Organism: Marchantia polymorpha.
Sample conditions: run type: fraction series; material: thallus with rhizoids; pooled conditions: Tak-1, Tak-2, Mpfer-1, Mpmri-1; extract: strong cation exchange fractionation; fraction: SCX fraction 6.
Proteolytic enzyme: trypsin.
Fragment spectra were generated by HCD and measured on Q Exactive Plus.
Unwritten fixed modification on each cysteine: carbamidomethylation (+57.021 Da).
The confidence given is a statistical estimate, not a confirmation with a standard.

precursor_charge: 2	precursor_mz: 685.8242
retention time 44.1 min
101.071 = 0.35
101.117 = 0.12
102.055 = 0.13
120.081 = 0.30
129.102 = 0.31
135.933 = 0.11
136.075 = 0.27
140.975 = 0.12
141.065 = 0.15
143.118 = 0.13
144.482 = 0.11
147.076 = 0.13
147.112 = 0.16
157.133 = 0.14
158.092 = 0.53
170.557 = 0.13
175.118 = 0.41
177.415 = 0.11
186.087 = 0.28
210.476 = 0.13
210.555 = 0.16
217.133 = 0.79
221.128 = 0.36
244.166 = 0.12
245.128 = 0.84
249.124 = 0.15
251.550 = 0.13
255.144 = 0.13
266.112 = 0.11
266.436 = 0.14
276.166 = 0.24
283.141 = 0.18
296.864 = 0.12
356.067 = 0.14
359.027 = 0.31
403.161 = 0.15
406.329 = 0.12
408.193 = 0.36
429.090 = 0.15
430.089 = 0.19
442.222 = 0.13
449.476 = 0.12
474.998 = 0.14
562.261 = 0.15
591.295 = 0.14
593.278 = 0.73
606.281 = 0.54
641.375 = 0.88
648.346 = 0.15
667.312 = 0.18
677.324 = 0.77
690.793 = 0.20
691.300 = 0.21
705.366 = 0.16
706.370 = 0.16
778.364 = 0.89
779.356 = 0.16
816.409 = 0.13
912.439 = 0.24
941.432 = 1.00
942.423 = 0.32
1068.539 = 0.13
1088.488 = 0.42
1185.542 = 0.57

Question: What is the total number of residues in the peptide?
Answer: Residues: 13.

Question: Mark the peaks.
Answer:
E immonium 102.06
F immonium 120.08
Y immonium 136.08
a2 158.09
y1 175.12
b2 186.09
int PF-CO 217.13
int PF 245.13
a3 255.14
b3-NH3 266.11
y2 276.17
b3 283.14
int PFY 408.19
b5 593.28
y6 606.28
y7 677.32
y8 778.36
y9 941.43
y10 1088.49
y11 1185.54

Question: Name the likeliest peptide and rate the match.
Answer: NAPFYTAGSGETR 90%

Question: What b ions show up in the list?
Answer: b2, b3 and b5.

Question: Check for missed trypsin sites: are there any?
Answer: Missed sites: 0.

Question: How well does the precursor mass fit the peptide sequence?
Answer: m/z (calc) = 685.8204; error = +5.5 ppm.